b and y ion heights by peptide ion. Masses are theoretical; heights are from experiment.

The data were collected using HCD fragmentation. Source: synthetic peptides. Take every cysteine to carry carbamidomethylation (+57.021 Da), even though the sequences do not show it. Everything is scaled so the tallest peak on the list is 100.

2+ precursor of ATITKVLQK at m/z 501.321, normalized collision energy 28
147.113 29 y1
173.092 30 b2
275.171 10 y2
286.176 2 b3
358.737 8 y6 2+
387.224 11 b4
388.255 11 y3
415.279 66 y7 2+
465.803 50 y8 2+
487.324 18 y4
515.319 4 b5
614.387 13 b6
615.419 31 y5
716.466 100 y6
727.471 14 b7
829.551 59 y7
855.530 14 b8
930.598 3 y8

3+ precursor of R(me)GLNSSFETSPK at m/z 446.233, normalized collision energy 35
147.113 27 y1
228.146 21 b2
244.166 100 y2
331.198 27 y3
341.230 39 b3
432.245 33 y4
455.272 55 b4
542.305 29 b5
561.288 33 y5
629.337 22 b6
708.356 40 y6
795.388 12 y7

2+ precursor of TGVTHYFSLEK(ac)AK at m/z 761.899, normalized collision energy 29
147.113 20 y1
159.076 2 b2
218.150 19 y2
258.145 14 b3
359.193 9 b4
388.255 24 y3
496.251 27 b5
517.298 13 y4
582.806 58 y9 2+
630.382 9 y5
633.330 67 y10 2+
653.327 10 b11 2+
659.315 37 b6
682.864 13 y11 2+
711.375 18 y12 2+
717.414 31 y6
806.383 19 b7
864.483 84 y7
893.415 4 b8
1006.499 9 b9
1027.546 100 y8
1135.542 24 b10
1164.605 44 y9
1265.652 16 y10
1305.647 13 b11
1376.684 12 b12

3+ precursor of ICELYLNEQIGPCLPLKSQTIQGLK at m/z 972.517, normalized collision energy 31
147.113 8 y1
260.197 4 y2
274.122 42 b2
317.218 17 y3
403.165 100 b3
445.277 13 y4
501.801 3 y9 2+
516.249 18 b4
558.361 4 y5
606.869 8 y11 2+
659.409 7 y6
663.411 7 y12 2+
679.312 11 b5
787.467 4 y7
791.953 21 y14 2+
820.464 56 y15 2+
874.499 25 y8
877.006 21 y16 2+
941.035 11 y17 2+
1002.594 10 y9
1005.556 11 y18 2+
1062.578 30 y19 2+
1115.678 4 y10
1119.120 23 y20 2+
1200.651 19 y21 2+
1212.731 54 y11
1257.193 7 y22 2+
1321.715 7 y23 2+
1325.815 6 y12
1401.730 3 y24 2+
1485.846 3 y13
1582.899 12 y14
1639.920 30 y15
1753.004 5 y16

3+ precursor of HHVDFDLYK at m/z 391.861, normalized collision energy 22
138.066 3 b2 2+
147.113 24 y1
187.600 4 b3 2+
212.134 3 y3 2+
245.114 100 b4 2+
269.647 3 y4 2+
275.125 57 b2
310.176 36 y2
318.648 8 b5 2+
343.181 10 y5 2+
374.194 10 b3
376.162 50 b6 2+
400.695 2 y6 2+
423.260 37 y3
432.704 4 b7 2+
450.229 3 y7 2+
489.220 59 b4
538.287 52 y4
636.289 9 b5
685.356 40 y5
751.316 28 b6
800.383 20 y6
864.400 17 b7

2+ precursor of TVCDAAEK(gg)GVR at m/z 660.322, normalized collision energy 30
175.119 11 y1
201.123 27 b2
274.187 3 y2
331.209 18 y3
361.154 7 b3
476.181 3 b4
560.264 65 y9 2+
573.347 20 y4
609.798 5 y10 2+
702.389 24 y5
773.426 37 y6
844.464 39 y7
959.490 49 y8
1119.521 100 y9

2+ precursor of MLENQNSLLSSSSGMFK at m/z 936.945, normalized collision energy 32
147.113 17 y1
245.132 44 b2
294.181 36 y2
374.174 20 b3
425.222 8 y3
482.243 21 y4
488.217 11 b4
569.275 22 y5
616.276 8 b5
656.307 24 y6
730.319 3 b6
743.339 38 y7
817.351 3 b7
830.371 100 y8
943.455 65 y9
1056.539 27 y10
1143.571 36 y11
1257.614 34 y12
1385.673 6 y13
1499.716 14 y14
1628.758 5 y15